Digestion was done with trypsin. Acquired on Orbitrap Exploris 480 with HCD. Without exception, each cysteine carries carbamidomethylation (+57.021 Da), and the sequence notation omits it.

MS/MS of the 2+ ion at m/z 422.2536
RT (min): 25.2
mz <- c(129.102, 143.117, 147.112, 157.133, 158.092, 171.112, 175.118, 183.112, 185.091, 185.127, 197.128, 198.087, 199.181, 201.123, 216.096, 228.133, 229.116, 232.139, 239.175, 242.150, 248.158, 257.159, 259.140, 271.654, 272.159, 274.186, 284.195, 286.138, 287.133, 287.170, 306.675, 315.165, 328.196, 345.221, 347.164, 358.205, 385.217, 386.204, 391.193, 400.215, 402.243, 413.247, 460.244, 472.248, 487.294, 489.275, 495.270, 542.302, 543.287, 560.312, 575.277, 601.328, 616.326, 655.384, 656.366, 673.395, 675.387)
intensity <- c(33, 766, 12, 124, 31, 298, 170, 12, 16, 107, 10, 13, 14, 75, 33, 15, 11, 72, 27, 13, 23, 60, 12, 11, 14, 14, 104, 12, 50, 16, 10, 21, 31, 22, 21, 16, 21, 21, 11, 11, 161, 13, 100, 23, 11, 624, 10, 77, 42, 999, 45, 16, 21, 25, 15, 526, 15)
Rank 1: GIIASGAVR
Estimated probability: 99%
Modifications: none; Mass error: -5.6 ppm; Intensity explained: 87%; Bonds covered: 7 of 8; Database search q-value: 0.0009; Residues the ladder does not order: G1-I2
Ion assignments:
143.117 → a2
157.133 → internal-IA-CO
158.092 → y1-NH3
171.112 → b2
175.118 → y1
185.127 → internal-IA
198.087 → internal-ASG-H2O
216.096 → internal-ASG
228.133 → internal-GAV
257.159 → y2-NH3
271.654 → y6-H2O++
272.159 → internal-IAS
274.186 → y2
284.195 → b3
287.133 → internal-ASGA
315.165 → internal-SGAV
328.196 → y3-NH3
345.221 → y3
385.217 → y4-NH3
402.243 → y4
413.247 → p-H2O++
472.248 → y5-NH3
489.275 → y5
542.302 → y6-H2O
543.287 → y6-NH3
560.312 → y6
655.384 → y7-H2O
656.366 → y7-NH3
673.395 → y7